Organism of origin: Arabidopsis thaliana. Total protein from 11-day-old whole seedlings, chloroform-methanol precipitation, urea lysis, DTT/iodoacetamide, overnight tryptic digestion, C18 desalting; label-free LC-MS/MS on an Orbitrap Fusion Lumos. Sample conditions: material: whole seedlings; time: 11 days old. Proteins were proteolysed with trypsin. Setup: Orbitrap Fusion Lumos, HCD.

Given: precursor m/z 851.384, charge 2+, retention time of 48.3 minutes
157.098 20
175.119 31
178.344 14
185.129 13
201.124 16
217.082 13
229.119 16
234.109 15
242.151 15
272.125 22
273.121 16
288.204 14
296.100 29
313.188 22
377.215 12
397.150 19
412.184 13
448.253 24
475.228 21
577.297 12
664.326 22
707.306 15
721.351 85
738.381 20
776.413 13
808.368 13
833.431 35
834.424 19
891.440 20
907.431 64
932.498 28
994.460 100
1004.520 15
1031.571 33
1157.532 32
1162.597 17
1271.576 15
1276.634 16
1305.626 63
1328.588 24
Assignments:
  175.119 y1 +R
  475.228 y4 +NGE
  808.368 y7 +FAD
  1305.626 y11
  296.100 b2 +[Carbamyl]-DH
  397.150 b3 +T
Potential peptides: {"[Carbamyl]-DHTPTLWFADNGER": "long shot"}
Neutral mass: 1700.753 Da